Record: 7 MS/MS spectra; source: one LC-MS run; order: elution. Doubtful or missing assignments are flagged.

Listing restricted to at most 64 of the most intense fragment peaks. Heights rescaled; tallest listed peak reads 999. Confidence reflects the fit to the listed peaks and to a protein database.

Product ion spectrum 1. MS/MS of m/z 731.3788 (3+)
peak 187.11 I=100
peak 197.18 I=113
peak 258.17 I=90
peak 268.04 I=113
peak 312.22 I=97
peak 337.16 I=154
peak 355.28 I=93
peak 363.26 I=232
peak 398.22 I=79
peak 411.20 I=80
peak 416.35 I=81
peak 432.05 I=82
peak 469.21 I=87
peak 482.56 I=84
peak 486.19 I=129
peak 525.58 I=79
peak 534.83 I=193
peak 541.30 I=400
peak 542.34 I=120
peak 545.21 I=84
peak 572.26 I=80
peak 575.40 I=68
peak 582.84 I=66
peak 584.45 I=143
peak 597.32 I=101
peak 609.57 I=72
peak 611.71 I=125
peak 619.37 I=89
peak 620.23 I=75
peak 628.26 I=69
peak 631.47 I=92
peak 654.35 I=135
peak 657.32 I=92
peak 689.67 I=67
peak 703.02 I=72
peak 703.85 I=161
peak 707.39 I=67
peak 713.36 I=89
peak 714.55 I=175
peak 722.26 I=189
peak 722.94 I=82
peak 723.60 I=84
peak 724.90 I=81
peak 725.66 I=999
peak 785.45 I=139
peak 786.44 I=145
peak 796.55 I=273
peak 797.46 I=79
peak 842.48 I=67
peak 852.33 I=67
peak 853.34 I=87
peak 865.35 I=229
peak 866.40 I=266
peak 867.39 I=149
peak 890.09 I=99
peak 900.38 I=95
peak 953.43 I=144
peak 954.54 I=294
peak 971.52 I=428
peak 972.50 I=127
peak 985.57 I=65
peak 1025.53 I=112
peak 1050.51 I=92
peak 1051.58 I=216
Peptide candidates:
  DAAGTAQVDAAPVASAAPSPPVTK (high)
Monoisotopic mass: 2191.1121 Da | Bonds covered: 13 of 23 | Protein: Tubulin-specific chaperone C (Tbcc, A0A0R4J0M1) | Position in protein: 144-167
Interpreted peaks:
peak 187.11 I=100 "b2"
peak 197.18 I=113 "n/a"
peak 258.17 I=90 "b3"
peak 268.04 I=113 "n/a"
peak 312.22 I=97 "n/a"
peak 337.16 I=154 "n/a"
peak 355.28 I=93 "n/a"
peak 363.26 I=232 "y7^2+"
peak 398.22 I=79 "b5-H2O"
peak 411.20 I=80 "n/a"
peak 416.35 I=81 "b5"
peak 432.05 I=82 "n/a"
peak 469.21 I=87 "b6-H2O"
peak 482.56 I=84 "n/a"
peak 486.19 I=129 "n/a"
peak 525.58 I=79 "n/a"
peak 534.83 I=193 "b12^2+"
peak 541.30 I=400 "y5"
peak 542.34 I=120 "y5 isotope"
peak 545.21 I=84 "n/a"
peak 572.26 I=80 "n/a"
peak 575.40 I=68 "b13-H2O^2+"
peak 582.84 I=66 "n/a"
peak 584.45 I=143 "b13^2+"
peak 597.32 I=101 "b7-H2O"
peak 609.57 I=72 "n/a"
peak 611.71 I=125 "y13^2+"
peak 619.37 I=89 "n/a"
peak 620.23 I=75 "n/a"
peak 628.26 I=69 "y6"
peak 631.47 I=92 "n/a"
peak 654.35 I=135 "n/a"
peak 657.32 I=92 "n/a"
peak 689.67 I=67 "n/a"
peak 703.02 I=72 "n/a"
peak 703.85 I=161 "n/a"
peak 707.39 I=67 "y7-H2O"
peak 713.36 I=89 "n/a"
peak 714.55 I=175 "b8"
peak 722.26 I=189 "n/a"
peak 722.94 I=82 "n/a"
peak 723.60 I=84 "n/a"
peak 724.90 I=81 "n/a"
peak 725.66 I=999 "n/a"
peak 785.45 I=139 "n/a"
peak 786.44 I=145 "n/a"
peak 796.55 I=273 "y8"
peak 797.46 I=79 "y8 isotope"
peak 842.48 I=67 "n/a"
peak 852.33 I=67 "n/a"
peak 853.34 I=87 "n/a"
peak 865.35 I=229 "n/a"
peak 866.40 I=266 "n/a"
peak 867.39 I=149 "n/a"
peak 890.09 I=99 "n/a"
peak 900.38 I=95 "b10"
peak 953.43 I=144 "b11-H2O"
peak 954.54 I=294 "y10"
peak 971.52 I=428 "b11"
peak 972.50 I=127 "b11 isotope"
peak 985.57 I=65 "n/a"
peak 1025.53 I=112 "y11"
peak 1050.51 I=92 "n/a"
peak 1051.58 I=216 "n/a"

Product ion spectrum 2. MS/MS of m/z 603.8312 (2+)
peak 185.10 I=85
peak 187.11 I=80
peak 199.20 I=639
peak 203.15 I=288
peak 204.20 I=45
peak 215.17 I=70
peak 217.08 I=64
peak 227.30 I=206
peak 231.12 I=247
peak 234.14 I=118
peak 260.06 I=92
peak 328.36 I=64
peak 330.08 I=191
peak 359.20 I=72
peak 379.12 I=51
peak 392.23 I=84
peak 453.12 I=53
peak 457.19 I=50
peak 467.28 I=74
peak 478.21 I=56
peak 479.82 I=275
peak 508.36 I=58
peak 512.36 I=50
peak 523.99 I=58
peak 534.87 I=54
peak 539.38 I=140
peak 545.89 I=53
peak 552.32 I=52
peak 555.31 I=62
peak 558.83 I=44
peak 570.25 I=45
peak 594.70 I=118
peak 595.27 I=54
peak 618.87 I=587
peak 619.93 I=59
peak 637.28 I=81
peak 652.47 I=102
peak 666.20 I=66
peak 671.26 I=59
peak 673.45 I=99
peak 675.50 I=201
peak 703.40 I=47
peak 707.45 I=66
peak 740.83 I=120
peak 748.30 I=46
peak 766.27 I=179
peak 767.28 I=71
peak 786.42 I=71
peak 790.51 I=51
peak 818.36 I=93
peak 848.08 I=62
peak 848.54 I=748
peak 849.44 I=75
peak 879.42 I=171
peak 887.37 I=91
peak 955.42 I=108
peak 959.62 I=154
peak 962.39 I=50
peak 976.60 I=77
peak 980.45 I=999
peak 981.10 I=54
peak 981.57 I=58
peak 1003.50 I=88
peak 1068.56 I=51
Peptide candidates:
  VMQPVLFTSGK (high)
Monoisotopic mass: 1205.6478 Da | Bonds covered: 6 of 10 | Protein: Disks large-associated protein 5 (Dlgap5, Q8K4R9) | Position in protein: 193-203
Interpreted peaks:
peak 185.10 I=85 "n/a"
peak 187.11 I=80 "y2-NH3"
peak 199.20 I=639 "n/a"
peak 203.15 I=288 "a2"
peak 204.20 I=45 "n/a"
peak 215.17 I=70 "n/a"
peak 217.08 I=64 "n/a"
peak 227.30 I=206 "n/a"
peak 231.12 I=247 "b2"
peak 234.14 I=118 "n/a"
peak 260.06 I=92 "n/a"
peak 328.36 I=64 "n/a"
peak 330.08 I=191 "n/a"
peak 359.20 I=72 "b3"
peak 379.12 I=51 "n/a"
peak 392.23 I=84 "y4"
peak 453.12 I=53 "n/a"
peak 457.19 I=50 "n/a"
peak 467.28 I=74 "n/a"
peak 478.21 I=56 "n/a"
peak 479.82 I=275 "y9-H2O^2+"
peak 508.36 I=58 "n/a"
peak 512.36 I=50 "n/a"
peak 523.99 I=58 "n/a"
peak 534.87 I=54 "n/a"
peak 539.38 I=140 "y5"
peak 545.89 I=53 "n/a"
peak 552.32 I=52 "n/a"
peak 555.31 I=62 "b5"
peak 558.83 I=44 "n/a"
peak 570.25 I=45 "n/a"
peak 594.70 I=118 "parent-H2O^2+"
peak 595.27 I=54 "n/a"
peak 618.87 I=587 "n/a"
peak 619.93 I=59 "n/a"
peak 637.28 I=81 "n/a"
peak 652.47 I=102 "y6"
peak 666.20 I=66 "n/a"
peak 671.26 I=59 "n/a"
peak 673.45 I=99 "n/a"
peak 675.50 I=201 "n/a"
peak 703.40 I=47 "n/a"
peak 707.45 I=66 "n/a"
peak 740.83 I=120 "n/a"
peak 748.30 I=46 "n/a"
peak 766.27 I=179 "n/a"
peak 767.28 I=71 "n/a"
peak 786.42 I=71 "n/a"
peak 790.51 I=51 "n/a"
peak 818.36 I=93 "n/a"
peak 848.08 I=62 "n/a"
peak 848.54 I=748 "y8"
peak 849.44 I=75 "y8 isotope"
peak 879.42 I=171 "n/a"
peak 887.37 I=91 "n/a"
peak 955.42 I=108 "n/a"
peak 959.62 I=154 "y9-NH3"
peak 962.39 I=50 "n/a"
peak 976.60 I=77 "y9"
peak 980.45 I=999 "n/a"
peak 981.10 I=54 "n/a"
peak 981.57 I=58 "n/a"
peak 1003.50 I=88 "b9"
peak 1068.56 I=51 "n/a"

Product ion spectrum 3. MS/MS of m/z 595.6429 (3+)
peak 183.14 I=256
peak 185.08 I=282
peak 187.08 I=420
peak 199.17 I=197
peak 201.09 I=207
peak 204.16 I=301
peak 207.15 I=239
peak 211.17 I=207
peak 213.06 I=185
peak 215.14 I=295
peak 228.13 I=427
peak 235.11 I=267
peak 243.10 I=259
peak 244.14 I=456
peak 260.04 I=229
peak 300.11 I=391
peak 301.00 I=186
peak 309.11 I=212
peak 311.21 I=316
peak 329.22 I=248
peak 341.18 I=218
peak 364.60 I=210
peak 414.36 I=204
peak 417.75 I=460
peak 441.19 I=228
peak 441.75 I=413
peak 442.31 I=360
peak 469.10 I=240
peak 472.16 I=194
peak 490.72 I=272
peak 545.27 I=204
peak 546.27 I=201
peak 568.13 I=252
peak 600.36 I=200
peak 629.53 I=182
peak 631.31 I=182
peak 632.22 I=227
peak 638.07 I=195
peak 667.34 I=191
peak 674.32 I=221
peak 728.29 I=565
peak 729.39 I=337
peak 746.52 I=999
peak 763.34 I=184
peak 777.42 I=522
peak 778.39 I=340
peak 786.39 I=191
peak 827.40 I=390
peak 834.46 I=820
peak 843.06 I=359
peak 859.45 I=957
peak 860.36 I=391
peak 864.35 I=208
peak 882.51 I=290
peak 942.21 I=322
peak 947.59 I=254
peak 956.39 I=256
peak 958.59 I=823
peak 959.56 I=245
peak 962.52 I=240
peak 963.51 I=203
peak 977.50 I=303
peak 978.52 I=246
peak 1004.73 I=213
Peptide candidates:
  MQPDQQVVINC[+57.0215]AIIR (high)
Monoisotopic mass: 1783.9073 Da | Bonds covered: 7 of 14 | Protein: Vasodilator-stimulated phosphoprotein (Vasp, P70460) | Position in protein: 54-68
Interpreted peaks:
peak 183.14 I=256 "n/a"
peak 185.08 I=282 "n/a"
peak 187.08 I=420 "n/a"
peak 199.17 I=197 "n/a"
peak 201.09 I=207 "n/a"
peak 204.16 I=301 "n/a"
peak 207.15 I=239 "n/a"
peak 211.17 I=207 "n/a"
peak 213.06 I=185 "n/a"
peak 215.14 I=295 "n/a"
peak 228.13 I=427 "n/a"
peak 235.11 I=267 "n/a"
peak 243.10 I=259 "b2-NH3"
peak 244.14 I=456 "n/a"
peak 260.04 I=229 "b2"
peak 300.11 I=391 "n/a"
peak 301.00 I=186 "n/a"
peak 309.11 I=212 "n/a"
peak 311.21 I=316 "n/a"
peak 329.22 I=248 "a3"
peak 341.18 I=218 "n/a"
peak 364.60 I=210 "n/a"
peak 414.36 I=204 "b7^2+"
peak 417.75 I=460 "n/a"
peak 441.19 I=228 "n/a"
peak 441.75 I=413 "n/a"
peak 442.31 I=360 "n/a"
peak 469.10 I=240 "n/a"
peak 472.16 I=194 "b4"
peak 490.72 I=272 "n/a"
peak 545.27 I=204 "n/a"
peak 546.27 I=201 "n/a"
peak 568.13 I=252 "n/a"
peak 600.36 I=200 "b5"
peak 629.53 I=182 "n/a"
peak 631.31 I=182 "n/a"
peak 632.22 I=227 "n/a"
peak 638.07 I=195 "n/a"
peak 667.34 I=191 "n/a"
peak 674.32 I=221 "n/a"
peak 728.29 I=565 "b6"
peak 729.39 I=337 "b6 isotope"
peak 746.52 I=999 "y6"
peak 763.34 I=184 "y13^2+"
peak 777.42 I=522 "n/a"
peak 778.39 I=340 "n/a"
peak 786.39 I=191 "n/a"
peak 827.40 I=390 "b7 or y14^2+"
peak 834.46 I=820 "n/a"
peak 843.06 I=359 "n/a"
peak 859.45 I=957 "y7"
peak 860.36 I=391 "y7 isotope"
peak 864.35 I=208 "n/a"
peak 882.51 I=290 "n/a"
peak 942.21 I=322 "n/a"
peak 947.59 I=254 "n/a"
peak 956.39 I=256 "n/a"
peak 958.59 I=823 "y8"
peak 959.56 I=245 "y8 isotope"
peak 962.52 I=240 "n/a"
peak 963.51 I=203 "n/a"
peak 977.50 I=303 "n/a"
peak 978.52 I=246 "n/a"
peak 1004.73 I=213 "n/a"

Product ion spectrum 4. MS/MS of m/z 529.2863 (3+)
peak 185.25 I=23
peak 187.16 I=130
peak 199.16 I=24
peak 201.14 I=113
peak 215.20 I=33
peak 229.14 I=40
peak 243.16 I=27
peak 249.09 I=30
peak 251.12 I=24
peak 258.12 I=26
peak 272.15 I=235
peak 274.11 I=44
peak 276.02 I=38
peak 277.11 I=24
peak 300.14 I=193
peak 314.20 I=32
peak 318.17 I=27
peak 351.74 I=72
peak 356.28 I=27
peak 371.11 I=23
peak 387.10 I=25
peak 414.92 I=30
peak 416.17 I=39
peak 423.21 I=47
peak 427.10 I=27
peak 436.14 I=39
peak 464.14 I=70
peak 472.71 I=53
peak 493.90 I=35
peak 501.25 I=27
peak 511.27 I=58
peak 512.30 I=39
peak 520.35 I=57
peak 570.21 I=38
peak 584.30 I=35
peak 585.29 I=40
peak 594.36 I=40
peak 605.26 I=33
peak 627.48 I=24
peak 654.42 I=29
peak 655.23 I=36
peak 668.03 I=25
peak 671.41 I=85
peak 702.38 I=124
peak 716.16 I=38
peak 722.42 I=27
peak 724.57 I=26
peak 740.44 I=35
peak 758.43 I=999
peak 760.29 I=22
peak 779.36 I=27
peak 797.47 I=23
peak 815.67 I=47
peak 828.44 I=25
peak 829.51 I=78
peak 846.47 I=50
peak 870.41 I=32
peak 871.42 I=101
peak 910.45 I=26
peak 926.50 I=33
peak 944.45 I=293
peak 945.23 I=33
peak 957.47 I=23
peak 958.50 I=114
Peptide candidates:
  TVLLEALGSPSEDVR (high)
Monoisotopic mass: 1584.8359 Da | Bonds covered: 8 of 14 | Protein: Cullin-associated NEDD8-dissociated protein 2 (Cand2, Q6ZQ73) | Position in protein: 863-877
Interpreted peaks:
peak 185.25 I=23 "n/a"
peak 187.16 I=130 "n/a"
peak 199.16 I=24 "n/a"
peak 201.14 I=113 "b2"
peak 215.20 I=33 "n/a"
peak 229.14 I=40 "n/a"
peak 243.16 I=27 "n/a"
peak 249.09 I=30 "n/a"
peak 251.12 I=24 "n/a"
peak 258.12 I=26 "n/a"
peak 272.15 I=235 "n/a"
peak 274.11 I=44 "y2"
peak 276.02 I=38 "n/a"
peak 277.11 I=24 "n/a"
peak 300.14 I=193 "n/a"
peak 314.20 I=32 "b3"
peak 318.17 I=27 "n/a"
peak 351.74 I=72 "n/a"
peak 356.28 I=27 "n/a"
peak 371.11 I=23 "n/a"
peak 387.10 I=25 "n/a"
peak 414.92 I=30 "n/a"
peak 416.17 I=39 "n/a"
peak 423.21 I=47 "n/a"
peak 427.10 I=27 "n/a"
peak 436.14 I=39 "n/a"
peak 464.14 I=70 "n/a"
peak 472.71 I=53 "n/a"
peak 493.90 I=35 "n/a"
peak 501.25 I=27 "n/a"
peak 511.27 I=58 "n/a"
peak 512.30 I=39 "n/a"
peak 520.35 I=57 "n/a"
peak 570.21 I=38 "n/a"
peak 584.30 I=35 "n/a"
peak 585.29 I=40 "n/a"
peak 594.36 I=40 "n/a"
peak 605.26 I=33 "y5"
peak 627.48 I=24 "b6"
peak 654.42 I=29 "n/a"
peak 655.23 I=36 "n/a"
peak 668.03 I=25 "n/a"
peak 671.41 I=85 "n/a"
peak 702.38 I=124 "y6"
peak 716.16 I=38 "n/a"
peak 722.42 I=27 "n/a"
peak 724.57 I=26 "n/a"
peak 740.44 I=35 "b7"
peak 758.43 I=999 "n/a"
peak 760.29 I=22 "n/a"
peak 779.36 I=27 "n/a"
peak 797.47 I=23 "b8"
peak 815.67 I=47 "n/a"
peak 828.44 I=25 "n/a"
peak 829.51 I=78 "n/a"
peak 846.47 I=50 "y8"
peak 870.41 I=32 "n/a"
peak 871.42 I=101 "n/a"
peak 910.45 I=26 "n/a"
peak 926.50 I=33 "n/a"
peak 944.45 I=293 "n/a"
peak 945.23 I=33 "n/a"
peak 957.47 I=23 "n/a"
peak 958.50 I=114 "n/a"

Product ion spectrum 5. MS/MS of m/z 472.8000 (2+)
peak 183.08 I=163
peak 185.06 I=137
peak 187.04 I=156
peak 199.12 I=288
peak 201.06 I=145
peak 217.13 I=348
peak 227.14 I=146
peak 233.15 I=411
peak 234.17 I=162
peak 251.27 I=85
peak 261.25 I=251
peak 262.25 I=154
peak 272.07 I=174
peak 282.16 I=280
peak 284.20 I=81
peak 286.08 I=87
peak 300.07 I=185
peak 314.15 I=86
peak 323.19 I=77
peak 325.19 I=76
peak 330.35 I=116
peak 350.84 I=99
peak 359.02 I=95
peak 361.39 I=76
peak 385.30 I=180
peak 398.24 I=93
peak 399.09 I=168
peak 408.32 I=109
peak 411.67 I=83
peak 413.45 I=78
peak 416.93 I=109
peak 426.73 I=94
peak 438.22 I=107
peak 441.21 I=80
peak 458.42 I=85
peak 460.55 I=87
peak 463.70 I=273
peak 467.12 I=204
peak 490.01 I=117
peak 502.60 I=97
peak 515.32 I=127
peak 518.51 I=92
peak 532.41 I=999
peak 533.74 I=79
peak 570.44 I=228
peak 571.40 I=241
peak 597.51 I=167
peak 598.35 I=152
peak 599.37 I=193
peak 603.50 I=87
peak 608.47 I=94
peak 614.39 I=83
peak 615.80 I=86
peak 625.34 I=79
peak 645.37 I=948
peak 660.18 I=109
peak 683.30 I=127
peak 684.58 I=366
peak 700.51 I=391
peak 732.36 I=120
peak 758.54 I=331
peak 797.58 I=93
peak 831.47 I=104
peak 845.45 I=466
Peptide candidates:
  VSIIFLPR (high)
Monoisotopic mass: 943.5855 Da | Bonds covered: 5 of 7
Interpreted peaks:
peak 183.08 I=163 "n/a"
peak 185.06 I=137 "n/a"
peak 187.04 I=156 "b2"
peak 199.12 I=288 "n/a"
peak 201.06 I=145 "n/a"
peak 217.13 I=348 "n/a"
peak 227.14 I=146 "n/a"
peak 233.15 I=411 "n/a"
peak 234.17 I=162 "n/a"
peak 251.27 I=85 "n/a"
peak 261.25 I=251 "n/a"
peak 262.25 I=154 "n/a"
peak 272.07 I=174 "y2 or a3"
peak 282.16 I=280 "b3-H2O"
peak 284.20 I=81 "n/a"
peak 286.08 I=87 "n/a"
peak 300.07 I=185 "b3"
peak 314.15 I=86 "n/a"
peak 323.19 I=77 "y5^2+"
peak 325.19 I=76 "n/a"
peak 330.35 I=116 "n/a"
peak 350.84 I=99 "n/a"
peak 359.02 I=95 "n/a"
peak 361.39 I=76 "n/a"
peak 385.30 I=180 "y3"
peak 398.24 I=93 "n/a"
peak 399.09 I=168 "n/a"
peak 408.32 I=109 "n/a"
peak 411.67 I=83 "n/a"
peak 413.45 I=78 "b4"
peak 416.93 I=109 "n/a"
peak 426.73 I=94 "n/a"
peak 438.22 I=107 "n/a"
peak 441.21 I=80 "n/a"
peak 458.42 I=85 "n/a"
peak 460.55 I=87 "n/a"
peak 463.70 I=273 "parent-H2O^2+"
peak 467.12 I=204 "n/a"
peak 490.01 I=117 "n/a"
peak 502.60 I=97 "n/a"
peak 515.32 I=127 "n/a"
peak 518.51 I=92 "n/a"
peak 532.41 I=999 "y4"
peak 533.74 I=79 "n/a"
peak 570.44 I=228 "n/a"
peak 571.40 I=241 "n/a"
peak 597.51 I=167 "n/a"
peak 598.35 I=152 "n/a"
peak 599.37 I=193 "n/a"
peak 603.50 I=87 "n/a"
peak 608.47 I=94 "n/a"
peak 614.39 I=83 "n/a"
peak 615.80 I=86 "n/a"
peak 625.34 I=79 "n/a"
peak 645.37 I=948 "y5"
peak 660.18 I=109 "n/a"
peak 683.30 I=127 "n/a"
peak 684.58 I=366 "n/a"
peak 700.51 I=391 "n/a"
peak 732.36 I=120 "n/a"
peak 758.54 I=331 "y6"
peak 797.58 I=93 "n/a"
peak 831.47 I=104 "n/a"
peak 845.45 I=466 "y7"

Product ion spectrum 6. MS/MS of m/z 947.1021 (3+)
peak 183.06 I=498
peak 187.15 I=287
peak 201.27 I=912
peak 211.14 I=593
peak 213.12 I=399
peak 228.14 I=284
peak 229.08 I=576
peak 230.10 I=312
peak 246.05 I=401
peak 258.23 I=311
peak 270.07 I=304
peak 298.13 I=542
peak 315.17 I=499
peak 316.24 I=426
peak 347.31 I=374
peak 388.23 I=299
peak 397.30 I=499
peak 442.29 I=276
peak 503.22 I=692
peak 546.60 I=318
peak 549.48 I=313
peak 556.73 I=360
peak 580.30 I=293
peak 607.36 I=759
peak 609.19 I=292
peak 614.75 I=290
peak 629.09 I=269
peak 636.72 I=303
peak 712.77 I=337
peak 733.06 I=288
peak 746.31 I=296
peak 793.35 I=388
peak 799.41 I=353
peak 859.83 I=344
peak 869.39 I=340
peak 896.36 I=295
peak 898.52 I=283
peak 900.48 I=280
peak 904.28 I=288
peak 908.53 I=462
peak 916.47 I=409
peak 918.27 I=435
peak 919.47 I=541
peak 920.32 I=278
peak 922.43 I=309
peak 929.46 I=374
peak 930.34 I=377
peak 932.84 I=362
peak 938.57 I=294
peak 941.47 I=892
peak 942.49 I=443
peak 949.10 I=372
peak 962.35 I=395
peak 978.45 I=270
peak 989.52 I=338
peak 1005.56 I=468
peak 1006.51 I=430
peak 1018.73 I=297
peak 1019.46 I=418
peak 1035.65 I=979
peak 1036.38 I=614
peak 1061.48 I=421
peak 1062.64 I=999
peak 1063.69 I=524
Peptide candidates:
  EVSVQFLNRDDDDEDGPDADFLTVK (fairly high)
Monoisotopic mass: 2838.2832 Da | Bonds covered: 11 of 24 | Protein: Probable ATP-dependent RNA helicase DDX10 (Ddx10, Q80Y44) | Position in protein: 618-642
Interpreted peaks:
peak 183.06 I=498 "n/a"
peak 187.15 I=287 "n/a"
peak 201.27 I=912 "a2"
peak 211.14 I=593 "n/a"
peak 213.12 I=399 "n/a"
peak 228.14 I=284 "y2-H2O"
peak 229.08 I=576 "b2"
peak 230.10 I=312 "n/a"
peak 246.05 I=401 "y2"
peak 258.23 I=311 "n/a"
peak 270.07 I=304 "n/a"
peak 298.13 I=542 "n/a"
peak 315.17 I=499 "n/a"
peak 316.24 I=426 "n/a"
peak 347.31 I=374 "y3"
peak 388.23 I=299 "n/a"
peak 397.30 I=499 "n/a"
peak 442.29 I=276 "y4-H2O"
peak 503.22 I=692 "n/a"
peak 546.60 I=318 "n/a"
peak 549.48 I=313 "n/a"
peak 556.73 I=360 "n/a"
peak 580.30 I=293 "n/a"
peak 607.36 I=759 "y5"
peak 609.19 I=292 "n/a"
peak 614.75 I=290 "n/a"
peak 629.09 I=269 "n/a"
peak 636.72 I=303 "n/a"
peak 712.77 I=337 "n/a"
peak 733.06 I=288 "n/a"
peak 746.31 I=296 "n/a"
peak 793.35 I=388 "y7"
peak 799.41 I=353 "n/a"
peak 859.83 I=344 "n/a"
peak 869.39 I=340 "n/a"
peak 896.36 I=295 "n/a"
peak 898.52 I=283 "n/a"
peak 900.48 I=280 "b8-NH3"
peak 904.28 I=288 "y24^3+"
peak 908.53 I=462 "y8"
peak 916.47 I=409 "n/a"
peak 918.27 I=435 "b16^2+"
peak 919.47 I=541 "n/a"
peak 920.32 I=278 "n/a"
peak 922.43 I=309 "n/a"
peak 929.46 I=374 "n/a"
peak 930.34 I=377 "n/a"
peak 932.84 I=362 "n/a"
peak 938.57 I=294 "n/a"
peak 941.47 I=892 "parent-H2O^3+"
peak 942.49 I=443 "n/a"
peak 949.10 I=372 "n/a"
peak 962.35 I=395 "y17^2+"
peak 978.45 I=270 "n/a"
peak 989.52 I=338 "n/a"
peak 1005.56 I=468 "y9"
peak 1006.51 I=430 "n/a"
peak 1018.73 I=297 "y18^2+"
peak 1019.46 I=418 "n/a"
peak 1035.65 I=979 "n/a"
peak 1036.38 I=614 "n/a"
peak 1061.48 I=421 "n/a"
peak 1062.64 I=999 "y10"
peak 1063.69 I=524 "y10 isotope"

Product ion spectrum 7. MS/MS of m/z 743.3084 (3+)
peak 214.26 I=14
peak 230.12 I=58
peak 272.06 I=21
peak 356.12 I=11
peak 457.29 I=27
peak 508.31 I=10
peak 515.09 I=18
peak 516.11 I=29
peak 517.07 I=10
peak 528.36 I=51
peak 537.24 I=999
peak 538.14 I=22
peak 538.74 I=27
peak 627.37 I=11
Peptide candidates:
  [-17.0265]-QC[+57.0215]EDLANFTENMVVFGC[+57.0215]PN (low)
Interpreted peaks:
peak 214.26 I=14 "n/a"
peak 230.12 I=58 "y2"
peak 272.06 I=21 "b2"
peak 356.12 I=11 "n/a"
peak 457.29 I=27 "n/a"
peak 508.31 I=10 "n/a"
peak 515.09 I=18 "n/a"
peak 516.11 I=29 "b4"
peak 517.07 I=10 "b4 isotope"
peak 528.36 I=51 "n/a"
peak 537.24 I=999 "n/a"
peak 538.14 I=22 "n/a"
peak 538.74 I=27 "n/a"
peak 627.37 I=11 "n/a"

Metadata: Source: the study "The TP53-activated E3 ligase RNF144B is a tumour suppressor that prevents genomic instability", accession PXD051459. The analysed material came from Mus musculus. The study asks which proteins the TP53 target E3 ubiquitin ligase RNF144B controls during suppression of transformation. Oncogene-expressing (E1A and HRas G12V) mouse embryonic fibroblasts carrying a control shRNA against Renilla luciferase or an shRNA against Rnf144b were compared by label-free steady-state proteomics in three biological replicates each. Proteolysis was carried out with trypsin. Spectra were acquired by HCD fragmentation; the instrument was Orbitrap Eclipse. Low-resolution MS/MS; allow 0.5 m/z on fragment masses.